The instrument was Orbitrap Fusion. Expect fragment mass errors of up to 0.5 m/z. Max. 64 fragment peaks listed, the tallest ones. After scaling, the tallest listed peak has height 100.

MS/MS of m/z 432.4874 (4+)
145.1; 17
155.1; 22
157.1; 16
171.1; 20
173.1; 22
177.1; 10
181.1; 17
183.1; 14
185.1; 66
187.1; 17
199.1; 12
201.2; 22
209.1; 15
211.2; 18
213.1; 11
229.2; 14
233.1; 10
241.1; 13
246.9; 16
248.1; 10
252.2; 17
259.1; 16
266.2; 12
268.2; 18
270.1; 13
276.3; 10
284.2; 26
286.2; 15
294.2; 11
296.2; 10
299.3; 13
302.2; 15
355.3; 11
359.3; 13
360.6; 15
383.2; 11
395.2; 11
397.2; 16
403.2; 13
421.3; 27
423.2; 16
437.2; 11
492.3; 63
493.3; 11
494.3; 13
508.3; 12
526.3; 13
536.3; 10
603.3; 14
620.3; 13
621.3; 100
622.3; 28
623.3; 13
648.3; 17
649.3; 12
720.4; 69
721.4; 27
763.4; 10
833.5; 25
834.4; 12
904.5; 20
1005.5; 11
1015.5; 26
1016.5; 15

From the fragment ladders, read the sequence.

For the precursor at m/z 432.4874 in charge state 4+, the neutral mass is 1725.920 Da.

y fragments, read from the C-terminus, starting with one water and one proton (19.018):
y? 185.1: +166.1 = a gap of unknown composition
y? 284.2: +99.1 = V
y? 421.3: +137.1 = H
y? 492.3: +71.0 = A
y? 621.3: +129.0 = E
y? 720.4: +99.1 = V
y? 833.5: +113.1 = L/I
y? 904.5: +71.0 = A
y? 1005.5: +101.0 = T
Remaining mass between the last y ion and MH+: 721.4 = a gap of unknown composition

The b ions, taken from the N-terminus, build up from a proton (1.007):
b? 268.2: +267.2 = a gap of unknown composition
b? 397.2: +129.0 = E
b? 526.3: +129.1 = E

Between the cleavages of b 526.3 and y 1005.5, by the precursor mass: 196.1 = a gap that fits P + V (order open)

Result: [gap 267.2]EE[gap 196.1]TALVEAHV[gap 166.1], incomplete where a mass is shown. L is written for L/I.

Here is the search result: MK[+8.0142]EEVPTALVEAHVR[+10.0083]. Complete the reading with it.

- MK[+8.0142]: calculated 267.150, observed 267.2
- VP: calculated 196.121, observed 196.1
- R[+10.0083]: calculated 166.109, observed 166.1
Peptide mass: 1725.920 Da (calculated).

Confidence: 0.99
Annotated peaks: 185.1 (y1), 199.1 (b3²⁺), 211.2 (y3²⁺), 266.2 (y2-H2O), 268.2 (b2), 284.2 (y2), 397.2 (b3), 403.2 (y3-H2O or b7-H2O²⁺), 421.3 (y3), 492.3 (y4), 493.3 (y4 iso1), 526.3 (b4), 603.3 (y5-H2O), 621.3 (y5), 622.3 (y5 iso1), 720.4 (y6), 721.4 (y6 iso1), 833.5 (y7), 834.4 (y7 iso1), 904.5 (y8), 1005.5 (y9)